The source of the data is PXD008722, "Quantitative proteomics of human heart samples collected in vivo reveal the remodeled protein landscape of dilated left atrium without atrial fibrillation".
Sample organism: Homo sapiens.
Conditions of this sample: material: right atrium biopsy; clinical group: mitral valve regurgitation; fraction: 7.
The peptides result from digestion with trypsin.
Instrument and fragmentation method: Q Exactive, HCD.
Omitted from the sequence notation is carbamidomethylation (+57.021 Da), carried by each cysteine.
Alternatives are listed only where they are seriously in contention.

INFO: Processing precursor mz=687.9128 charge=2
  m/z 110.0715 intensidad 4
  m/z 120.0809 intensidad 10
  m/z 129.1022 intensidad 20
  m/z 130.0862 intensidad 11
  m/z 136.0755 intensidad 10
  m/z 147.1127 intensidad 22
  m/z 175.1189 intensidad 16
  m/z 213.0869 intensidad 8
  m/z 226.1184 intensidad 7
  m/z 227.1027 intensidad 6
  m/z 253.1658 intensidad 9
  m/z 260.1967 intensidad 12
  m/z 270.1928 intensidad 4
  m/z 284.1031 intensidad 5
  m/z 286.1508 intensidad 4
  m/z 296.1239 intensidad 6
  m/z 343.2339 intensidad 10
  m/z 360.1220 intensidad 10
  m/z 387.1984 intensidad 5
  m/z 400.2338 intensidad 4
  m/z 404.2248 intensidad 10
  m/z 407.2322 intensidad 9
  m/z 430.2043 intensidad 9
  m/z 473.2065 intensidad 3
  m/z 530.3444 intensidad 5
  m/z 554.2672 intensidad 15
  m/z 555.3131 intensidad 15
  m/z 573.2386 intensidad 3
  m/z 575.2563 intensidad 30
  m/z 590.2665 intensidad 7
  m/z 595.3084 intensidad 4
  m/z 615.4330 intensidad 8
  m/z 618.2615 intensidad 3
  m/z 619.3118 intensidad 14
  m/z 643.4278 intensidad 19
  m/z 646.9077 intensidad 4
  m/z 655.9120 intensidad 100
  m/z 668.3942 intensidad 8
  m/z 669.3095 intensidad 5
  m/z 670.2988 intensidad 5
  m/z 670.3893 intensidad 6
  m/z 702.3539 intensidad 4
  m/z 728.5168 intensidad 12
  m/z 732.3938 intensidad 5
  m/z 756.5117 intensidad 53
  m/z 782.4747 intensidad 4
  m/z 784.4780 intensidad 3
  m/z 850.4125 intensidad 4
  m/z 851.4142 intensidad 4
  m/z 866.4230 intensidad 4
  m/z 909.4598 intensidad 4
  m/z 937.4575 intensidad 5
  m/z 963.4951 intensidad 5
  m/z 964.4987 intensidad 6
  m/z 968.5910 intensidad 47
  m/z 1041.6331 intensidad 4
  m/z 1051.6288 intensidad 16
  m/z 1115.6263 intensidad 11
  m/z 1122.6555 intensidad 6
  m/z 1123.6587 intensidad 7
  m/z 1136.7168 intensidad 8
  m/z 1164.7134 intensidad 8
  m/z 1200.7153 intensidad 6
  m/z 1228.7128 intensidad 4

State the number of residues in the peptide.
A total of 11 residues.

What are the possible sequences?
IRFLILPDM[Oxidation]LK, very high

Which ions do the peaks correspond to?
imm F at 120.0809 | y1-H2O+ at 129.1022 | y1-NH3+ at 130.0862 | y1+ at 147.1127 | b2-NH3+ at 253.1658 | y2+ at 260.1967 | b2+ at 270.1928 | y3-CH4SO+ at 343.2339 | internal PDM[Oxidation] at 360.1220 | b3-NH3+ at 400.2338 | y3+ at 407.2322 | internal LPDM[Oxidation] at 473.2065 | b4+ at 530.3444 | y5-CH4SO+ at 555.3131 | a5+ at 615.4330 | y5+ at 619.3118 | b5+ at 643.4278 | precursor-CH4SO++ at 655.9120 | y6-CH4SO+ at 668.3942 | a6+ at 728.5168 | y6+ at 732.3938 | b6+ at 756.5117 | b8+ at 968.5910 | y9-CH4SO+ at 1041.6331 | b9-CH4SO+ at 1051.6288 | b9+ at 1115.6263 | b10-CH4SO+ at 1164.7134 | a10+ at 1200.7153 | b10+ at 1228.7128